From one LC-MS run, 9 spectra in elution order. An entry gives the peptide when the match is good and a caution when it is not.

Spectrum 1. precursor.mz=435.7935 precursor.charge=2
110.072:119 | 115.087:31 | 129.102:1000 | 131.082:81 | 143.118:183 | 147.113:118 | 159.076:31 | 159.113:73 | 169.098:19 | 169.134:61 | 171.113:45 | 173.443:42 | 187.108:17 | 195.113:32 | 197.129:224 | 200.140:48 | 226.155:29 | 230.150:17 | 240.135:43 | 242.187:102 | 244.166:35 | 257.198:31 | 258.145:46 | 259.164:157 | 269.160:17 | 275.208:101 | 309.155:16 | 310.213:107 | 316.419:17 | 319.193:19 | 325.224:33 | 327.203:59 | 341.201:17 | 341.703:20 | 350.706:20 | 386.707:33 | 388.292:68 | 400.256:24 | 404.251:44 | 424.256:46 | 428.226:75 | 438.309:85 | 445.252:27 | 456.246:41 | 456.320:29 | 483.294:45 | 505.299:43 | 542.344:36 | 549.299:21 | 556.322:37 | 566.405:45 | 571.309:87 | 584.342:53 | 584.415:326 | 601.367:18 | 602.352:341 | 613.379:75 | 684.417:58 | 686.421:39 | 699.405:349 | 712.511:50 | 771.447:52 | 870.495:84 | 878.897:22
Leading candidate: SAKPVIKK [90%]
Peaks accounted for:
129.102,y1-H2O+
131.082,a2+
147.113,y1+
159.076,b2+
257.198,y2-H2O+
269.160,b3-H2O+
275.208,y2+
388.292,y3+
483.294,b5+
584.415,y5+
712.511,y6+

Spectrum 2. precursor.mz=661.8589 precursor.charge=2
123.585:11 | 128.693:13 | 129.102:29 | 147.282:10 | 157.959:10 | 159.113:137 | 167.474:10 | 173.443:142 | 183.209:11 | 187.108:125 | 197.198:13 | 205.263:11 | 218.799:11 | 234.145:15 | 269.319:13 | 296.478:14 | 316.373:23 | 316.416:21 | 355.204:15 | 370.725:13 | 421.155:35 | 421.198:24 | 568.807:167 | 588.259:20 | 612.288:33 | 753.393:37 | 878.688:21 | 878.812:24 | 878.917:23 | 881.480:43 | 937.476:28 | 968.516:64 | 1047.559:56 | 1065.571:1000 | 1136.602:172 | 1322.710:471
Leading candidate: SVAPSKAREYSK [99%]
Peaks accounted for:
129.102,y1-H2O+
159.113,a2+
187.108,b2+
234.145,y2+
568.807,y10++
753.393,y6+
881.480,y7+
968.516,y8+
1047.559,y9-H2O+
1065.571,y9+
1136.602,y10+
1322.710,precursor+

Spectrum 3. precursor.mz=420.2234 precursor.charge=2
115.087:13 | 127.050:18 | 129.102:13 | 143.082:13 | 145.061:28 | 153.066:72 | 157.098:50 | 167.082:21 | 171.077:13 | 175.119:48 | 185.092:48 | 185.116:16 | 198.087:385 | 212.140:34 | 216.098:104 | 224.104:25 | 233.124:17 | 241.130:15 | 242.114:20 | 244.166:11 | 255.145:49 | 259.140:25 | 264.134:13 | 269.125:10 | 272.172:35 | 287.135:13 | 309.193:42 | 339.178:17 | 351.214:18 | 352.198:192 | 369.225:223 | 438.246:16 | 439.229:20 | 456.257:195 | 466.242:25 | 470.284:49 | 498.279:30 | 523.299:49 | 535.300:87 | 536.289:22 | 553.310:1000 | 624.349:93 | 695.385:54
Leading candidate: GSAAPSPPR [99%]
Peaks accounted for:
115.087,int. AA-CO
127.050,b2-H2O+
143.082,int. AA
145.061,b2+
157.098,int. PS-CO
167.082,int. PS-H2O
175.119,y1+
185.092,int. PS
198.087,b3-H2O+
216.098,b3+
255.145,y2-NH3+
259.140,a4+
269.125,b4-H2O+
272.172,y2+
287.135,b4+
351.214,y3-H2O+
352.198,y3-NH3+
369.225,y3+
438.246,y4-H2O+
439.229,y4-NH3+
456.257,y4+
535.300,y5-H2O+
536.289,y5-NH3+
553.310,y5+
624.349,y6+
695.385,y7+

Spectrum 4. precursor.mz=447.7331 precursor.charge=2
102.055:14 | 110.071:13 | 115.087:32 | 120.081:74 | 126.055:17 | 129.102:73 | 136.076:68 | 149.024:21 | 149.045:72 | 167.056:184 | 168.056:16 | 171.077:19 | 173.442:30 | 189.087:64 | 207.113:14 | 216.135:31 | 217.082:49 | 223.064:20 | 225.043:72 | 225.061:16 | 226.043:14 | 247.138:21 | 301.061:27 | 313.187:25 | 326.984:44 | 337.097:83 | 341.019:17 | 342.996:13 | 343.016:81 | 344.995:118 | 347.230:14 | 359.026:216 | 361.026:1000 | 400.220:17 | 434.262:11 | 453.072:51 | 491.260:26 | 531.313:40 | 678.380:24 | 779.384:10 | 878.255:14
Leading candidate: SEFPSKSI [90%]
Peaks accounted for:
102.055,Imm-E
120.081,Imm-F
189.087,a2+
217.082,b2+
347.230,y3+
434.262,y4+
531.313,y5+
678.380,y6+

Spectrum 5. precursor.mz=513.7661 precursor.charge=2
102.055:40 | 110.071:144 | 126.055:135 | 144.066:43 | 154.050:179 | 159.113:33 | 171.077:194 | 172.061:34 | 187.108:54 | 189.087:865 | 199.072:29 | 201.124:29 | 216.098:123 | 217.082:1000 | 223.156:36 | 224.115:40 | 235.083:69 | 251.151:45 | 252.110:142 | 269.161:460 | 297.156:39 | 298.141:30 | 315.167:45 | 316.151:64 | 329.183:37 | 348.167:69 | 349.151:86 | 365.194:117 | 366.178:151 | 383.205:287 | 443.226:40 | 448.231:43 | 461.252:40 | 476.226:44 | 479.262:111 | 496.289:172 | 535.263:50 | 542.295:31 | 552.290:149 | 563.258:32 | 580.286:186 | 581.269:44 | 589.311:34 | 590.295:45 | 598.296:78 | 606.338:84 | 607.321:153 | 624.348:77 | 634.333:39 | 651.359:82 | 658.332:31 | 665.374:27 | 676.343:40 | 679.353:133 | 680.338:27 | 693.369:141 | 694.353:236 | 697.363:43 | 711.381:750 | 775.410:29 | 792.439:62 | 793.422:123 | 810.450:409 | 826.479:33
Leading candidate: SEVSQLNHI [99%]
Peaks accounted for:
102.055,Imm-E
110.071,Imm-H
159.113,int. VS-CO
187.108,int. VS
189.087,a2+
199.072,b2-H2O+
216.098,int. SQ
217.082,b2+
224.115,int. NH-CO
251.151,y2-H2O+
252.110,int. NH
269.161,y2+
297.156,int. VSQ-H2O
298.141,b3-H2O+
315.167,int. VSQ
316.151,b3+
329.183,int. SQL
365.194,y3-H2O+
366.178,y3-NH3+
383.205,y3+
443.226,int. SQLN
479.262,y4-NH3+
496.289,y4+
607.321,y5-NH3+
624.348,y5+
693.369,y6-H2O+
694.353,y6-NH3+
711.381,y6+
792.439,y7-H2O+
793.422,y7-NH3+
810.450,y7+

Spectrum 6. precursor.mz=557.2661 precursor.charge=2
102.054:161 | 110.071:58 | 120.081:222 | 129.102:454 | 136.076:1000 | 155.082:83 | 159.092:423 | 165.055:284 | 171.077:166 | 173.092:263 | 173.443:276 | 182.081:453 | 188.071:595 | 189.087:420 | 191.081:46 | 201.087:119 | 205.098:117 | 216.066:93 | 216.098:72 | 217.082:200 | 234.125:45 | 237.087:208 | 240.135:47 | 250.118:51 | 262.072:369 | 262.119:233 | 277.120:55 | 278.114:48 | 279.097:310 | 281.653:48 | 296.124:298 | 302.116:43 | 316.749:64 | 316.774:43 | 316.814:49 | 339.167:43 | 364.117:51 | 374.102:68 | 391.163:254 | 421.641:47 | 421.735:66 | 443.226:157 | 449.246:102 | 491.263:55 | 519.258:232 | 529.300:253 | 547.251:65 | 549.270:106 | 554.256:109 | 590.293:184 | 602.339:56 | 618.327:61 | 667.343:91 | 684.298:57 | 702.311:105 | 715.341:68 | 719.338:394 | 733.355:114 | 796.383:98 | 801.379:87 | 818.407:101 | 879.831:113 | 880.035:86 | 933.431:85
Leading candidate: AEKNFEVNY [99%]
Peaks accounted for:
102.054,Imm-E
120.081,Imm-F
136.076,Imm-Y
173.092,a2+
182.081,y1+
201.087,b2+
278.114,y2-H2O+
279.097,y2-NH3+
296.124,y2+
391.163,int. NFE
443.226,b4+
519.258,int. EKNF
590.293,b5+
702.311,b6-NH3+
719.338,b6+
801.379,b7-NH3+
818.407,b7+

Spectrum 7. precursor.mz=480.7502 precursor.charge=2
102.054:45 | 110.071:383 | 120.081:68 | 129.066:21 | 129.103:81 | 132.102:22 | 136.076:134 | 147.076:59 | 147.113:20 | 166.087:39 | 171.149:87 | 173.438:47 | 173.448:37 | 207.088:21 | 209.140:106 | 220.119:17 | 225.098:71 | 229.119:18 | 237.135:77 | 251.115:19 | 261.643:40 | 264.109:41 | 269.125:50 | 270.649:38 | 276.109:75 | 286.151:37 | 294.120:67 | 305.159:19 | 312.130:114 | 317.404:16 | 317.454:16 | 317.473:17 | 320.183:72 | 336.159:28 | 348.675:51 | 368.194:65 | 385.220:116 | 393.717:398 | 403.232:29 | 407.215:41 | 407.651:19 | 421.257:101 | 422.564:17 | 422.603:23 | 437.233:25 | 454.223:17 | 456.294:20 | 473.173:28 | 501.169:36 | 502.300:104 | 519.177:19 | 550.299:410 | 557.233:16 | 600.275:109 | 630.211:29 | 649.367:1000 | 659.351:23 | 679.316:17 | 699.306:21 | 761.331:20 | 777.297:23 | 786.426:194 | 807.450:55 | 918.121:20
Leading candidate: SSHVERVF [98%]
Peaks accounted for:
102.054,Imm-E
110.071,Imm-H
120.081,Imm-F
147.076,a2+
166.087,y1+
207.088,int. SH-H2O
209.140,int. HV-CO
225.098,int. SH
229.119,int. VE
237.135,int. HV
286.151,int. ER
294.120,b3-H2O+
312.130,b3+
348.675,b6++
385.220,int. VER
393.717,y6++
421.257,y3+
437.233,y7++
550.299,y4+
649.367,y5+
679.316,b6-NH3+
786.426,y6+

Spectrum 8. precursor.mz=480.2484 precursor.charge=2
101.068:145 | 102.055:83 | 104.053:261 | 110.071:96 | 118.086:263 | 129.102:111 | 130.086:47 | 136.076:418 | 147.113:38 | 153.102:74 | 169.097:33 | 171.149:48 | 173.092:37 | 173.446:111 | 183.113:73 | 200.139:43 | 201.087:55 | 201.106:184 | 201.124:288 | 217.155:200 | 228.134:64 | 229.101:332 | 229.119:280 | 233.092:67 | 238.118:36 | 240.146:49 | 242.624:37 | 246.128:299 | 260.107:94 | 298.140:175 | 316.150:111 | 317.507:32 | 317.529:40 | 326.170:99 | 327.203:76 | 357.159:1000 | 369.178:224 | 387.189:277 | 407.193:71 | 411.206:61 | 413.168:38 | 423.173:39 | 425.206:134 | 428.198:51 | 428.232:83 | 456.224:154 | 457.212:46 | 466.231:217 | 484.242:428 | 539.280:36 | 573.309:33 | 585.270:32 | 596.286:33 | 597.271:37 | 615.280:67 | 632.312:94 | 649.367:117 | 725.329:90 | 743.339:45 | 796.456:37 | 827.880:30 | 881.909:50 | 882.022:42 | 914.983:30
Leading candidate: VESAPMQVV [99%]
Peaks accounted for:
102.055,Imm-E
104.053,Imm-M
118.086,y1+
201.124,a2+
217.155,y2+
229.119,b2+
298.140,b3-H2O+
316.150,b3+
327.203,y3-H2O+
357.159,int. PMQ
369.178,b4-H2O+
387.189,b4+
428.198,int. APMQ
466.231,b5-H2O+
484.242,b5+
573.309,y5+
597.271,b6-H2O+
615.280,b6+
725.329,b7-H2O+
743.339,b7+

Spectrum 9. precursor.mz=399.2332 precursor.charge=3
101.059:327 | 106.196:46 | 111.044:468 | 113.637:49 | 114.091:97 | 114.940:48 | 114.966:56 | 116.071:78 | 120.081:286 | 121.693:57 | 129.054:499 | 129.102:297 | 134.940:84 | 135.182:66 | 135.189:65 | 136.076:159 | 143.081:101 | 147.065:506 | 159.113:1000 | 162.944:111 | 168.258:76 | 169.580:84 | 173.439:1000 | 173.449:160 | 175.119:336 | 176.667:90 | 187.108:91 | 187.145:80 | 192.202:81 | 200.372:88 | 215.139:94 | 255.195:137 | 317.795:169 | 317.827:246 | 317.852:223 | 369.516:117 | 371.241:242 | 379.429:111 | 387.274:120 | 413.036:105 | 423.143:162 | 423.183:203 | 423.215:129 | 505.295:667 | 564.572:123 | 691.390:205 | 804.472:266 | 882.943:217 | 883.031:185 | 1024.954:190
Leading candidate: no reliable match

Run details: Origin (species): Homo sapiens. Digestion enzyme: none used. Instrument used: Orbitrap Fusion.